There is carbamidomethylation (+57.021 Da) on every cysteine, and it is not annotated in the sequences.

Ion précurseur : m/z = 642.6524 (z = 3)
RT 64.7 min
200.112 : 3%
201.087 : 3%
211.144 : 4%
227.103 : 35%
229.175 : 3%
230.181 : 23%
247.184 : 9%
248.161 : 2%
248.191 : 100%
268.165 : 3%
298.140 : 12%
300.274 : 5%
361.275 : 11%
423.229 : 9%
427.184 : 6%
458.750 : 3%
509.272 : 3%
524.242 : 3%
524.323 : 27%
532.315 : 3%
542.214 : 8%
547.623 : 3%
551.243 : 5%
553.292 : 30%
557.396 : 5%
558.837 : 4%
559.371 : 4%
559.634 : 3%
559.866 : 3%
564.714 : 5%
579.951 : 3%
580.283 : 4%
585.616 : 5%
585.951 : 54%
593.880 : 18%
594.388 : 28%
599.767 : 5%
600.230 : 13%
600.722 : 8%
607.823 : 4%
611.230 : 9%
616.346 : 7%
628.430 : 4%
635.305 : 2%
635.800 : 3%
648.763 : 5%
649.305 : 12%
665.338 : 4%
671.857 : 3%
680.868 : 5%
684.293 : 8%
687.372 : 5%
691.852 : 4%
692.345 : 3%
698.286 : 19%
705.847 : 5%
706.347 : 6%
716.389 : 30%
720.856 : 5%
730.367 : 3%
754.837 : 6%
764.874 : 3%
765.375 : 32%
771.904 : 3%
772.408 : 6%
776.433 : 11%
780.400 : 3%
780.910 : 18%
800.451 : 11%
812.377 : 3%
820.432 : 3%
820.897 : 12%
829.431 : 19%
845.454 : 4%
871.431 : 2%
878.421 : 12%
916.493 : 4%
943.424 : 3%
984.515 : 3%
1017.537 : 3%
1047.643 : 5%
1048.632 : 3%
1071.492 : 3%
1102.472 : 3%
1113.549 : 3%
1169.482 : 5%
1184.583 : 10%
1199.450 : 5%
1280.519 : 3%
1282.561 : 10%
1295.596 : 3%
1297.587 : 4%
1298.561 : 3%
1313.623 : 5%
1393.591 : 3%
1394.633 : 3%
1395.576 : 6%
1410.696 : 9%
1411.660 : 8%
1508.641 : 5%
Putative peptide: GLPEAEDS[Phospho]PCR[Label:13C(6)]APVLPK[Label:2H(4)]
Confidence: 0.99
Formula: C73[13C]6H127[2H]4N22O29PS | Matched intensity: 48% | Cleavages seen: 10 of 16 | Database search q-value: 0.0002 | Protein: Retinoic acid-induced protein 1 (RAI1, Q7Z5J4) | Residues: 1006-1022 | Species: Homo sapiens
Assignments: 230.181 [y2-H2O+] | 248.191 [y2+] | 268.165 [b3+] | 298.140 [int PEA] | 361.275 [y3+] | 427.184 [int PEAE] | 524.323 [y9++] | 542.214 [int PEAED] | 557.396 [y5+] | 558.837 [y10-H3PO4++] | 585.951 [y15+++] | 607.823 [y10++] | 616.346 [y11-H3PO4++] | 628.430 [y6+] | 665.338 [y11++] | 680.868 [y12-H3PO4++] | 687.372 [int PCR[Label:13C(6)]APV] | 716.389 [y13-H3PO4++] | 720.856 [y12-H2O++] | 765.375 [y13++] | 780.910 [y14-H3PO4++] | 820.897 [y14-H2O++] | 829.431 [y15-H3PO4++] | 878.421 [y15++] | 1047.643 [y9+] | 1280.519 [b11-H2O+]

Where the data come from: The sample was prepared from Homo sapiens. The sample: strain: Jurkat (CD22BBz CAR clone) co-incubated with NALM6; material: cells; time: 15 min co-incubation; extract: phosphopeptides (TiO2 and Fe-NTA enrichment); fraction: high pH fraction 5. Protease for the digest: trypsin. Fragment spectra were generated by HCD and measured on Q Exactive HF-X.